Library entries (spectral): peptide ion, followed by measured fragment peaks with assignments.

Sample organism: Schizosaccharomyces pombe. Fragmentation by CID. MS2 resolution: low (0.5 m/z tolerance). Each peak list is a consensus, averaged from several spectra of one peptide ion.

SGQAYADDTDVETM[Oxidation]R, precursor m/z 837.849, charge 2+
297.80	2	?
322.10	5	y2
344.40	12	?
359.30	11	?
391.30	6	?
423.20	24	y3
445.10	6	?
462.20	10	?
472.10	11	?
488.30	18	?
489.30	11	?
490.30	7	?
507.20	18	b5
533.30	6	?
534.30	11	y4-H2O
543.40	10	?
552.30	56	y4
553.30	9	y4 isotope
560.30	16	b6-H2O
561.20	10	?
578.20	16	b6
588.20	5	?
646.00	4	?
651.30	26	y5
656.90	7	?
693.40	17	?
766.30	32	y6
767.40	8	y6 isotope
792.00	9	?
796.90	12	?
803.50	5	?
805.90	18	?
808.10	14	?
867.40	23	y7
868.40	8	y7 isotope
891.40	10	b9-H2O
909.40	14	b9
918.50	6	?
982.40	42	y8
983.50	11	y8 isotope
1024.40	14	b10
1079.40	12	y9-H2O
1097.40	79	y9
1098.50	27	y9 isotope
1104.50	11	?
1105.40	17	b11-H2O
1106.40	8	?
1123.40	35	b11
1124.40	14	b11 isotope
1150.60	13	?
1168.40	100	y10
1169.50	35	y10 isotope
1234.50	11	b12-H2O
1252.50	21	b12
1253.40	10	b12 isotope
1312.80	10	?
1331.40	44	y11
1332.50	19	y11 isotope
1402.50	24	y12
1403.30	13	y12 isotope
Certainty: almost certain, 99%